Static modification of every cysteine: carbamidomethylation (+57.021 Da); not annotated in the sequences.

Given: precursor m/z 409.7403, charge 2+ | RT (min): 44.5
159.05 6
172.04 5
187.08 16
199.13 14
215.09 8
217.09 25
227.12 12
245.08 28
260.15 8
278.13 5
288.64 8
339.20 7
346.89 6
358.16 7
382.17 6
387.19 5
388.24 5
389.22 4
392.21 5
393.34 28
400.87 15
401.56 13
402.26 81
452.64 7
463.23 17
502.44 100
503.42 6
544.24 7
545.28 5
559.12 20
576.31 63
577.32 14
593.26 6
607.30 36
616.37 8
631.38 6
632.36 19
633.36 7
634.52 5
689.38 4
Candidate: SVETRVK
Conf.: 0.55
Also possible: another sequence or form (0.45)
Neutral mass: 817.466 Da
Explained peaks:
y3: 402.26
y5: 632.36
b2: 187.08
a2: 159.05
precursor-H2O(2+): 400.87
precursor-NH3(2+): 401.56
y5 M+1: 633.36

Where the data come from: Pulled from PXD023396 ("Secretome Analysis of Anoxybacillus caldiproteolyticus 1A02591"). The sample under study is from Thermaerobacillus caldiproteolyticus. Sample conditions: strain: 1A02591; material: culture supernatant (secretome); medium: casein medium (0.3% casein, 0.2% yeast extract, artificial seawater, pH 7.5); time: 12 h growth at 55°C; extract: TCA/acetone precipitated proteins, trypsin digest; genome: JAEILW000000000. Cleavage enzyme: trypsin. Spectra from LTQ Orbitrap Elite, fragmentation method CID. The fragment scans are low resolution (about ±0.5 m/z).